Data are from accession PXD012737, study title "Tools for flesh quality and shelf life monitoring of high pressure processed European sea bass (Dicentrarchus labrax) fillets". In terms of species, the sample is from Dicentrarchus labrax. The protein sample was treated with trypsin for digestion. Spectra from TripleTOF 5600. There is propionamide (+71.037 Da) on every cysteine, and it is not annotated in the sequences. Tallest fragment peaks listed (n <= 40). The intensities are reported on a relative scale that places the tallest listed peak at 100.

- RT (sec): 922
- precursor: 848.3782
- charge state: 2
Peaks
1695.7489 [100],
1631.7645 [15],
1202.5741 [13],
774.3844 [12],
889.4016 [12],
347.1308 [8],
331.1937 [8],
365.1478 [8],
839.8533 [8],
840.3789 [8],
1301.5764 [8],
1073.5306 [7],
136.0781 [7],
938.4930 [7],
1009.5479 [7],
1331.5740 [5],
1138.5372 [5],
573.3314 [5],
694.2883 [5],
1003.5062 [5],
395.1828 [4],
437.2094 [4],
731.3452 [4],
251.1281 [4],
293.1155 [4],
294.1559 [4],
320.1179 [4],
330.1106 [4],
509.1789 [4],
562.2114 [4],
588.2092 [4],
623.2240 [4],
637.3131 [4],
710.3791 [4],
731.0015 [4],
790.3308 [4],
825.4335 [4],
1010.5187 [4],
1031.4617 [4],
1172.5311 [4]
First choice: NSYEEALDHLETM(ox)K
Est. probability: 99%
Backbone bonds with an ion: 8 of 13; Neutral mass: 1694.742 Da; Order not fixed by the main ion series: N1-Y3, A6-L7, T12-K14
Annotation:
136.0781  imm. Y
347.1308  b(3)-H2O
365.1478  b(3)
623.2240  b(5)
637.3131  y(5)
710.3791  y(6)-CH4SO
774.3844  y(6)
790.3308  b(7)-NH3
839.8533  precursor-NH3 2+
889.4016  y(7)
938.4930  y(8)-CH4SO
1073.5306  y(9)
1172.5311  b(10)
1202.5741  y(10)
1301.5764  b(11)
1695.7489  precursor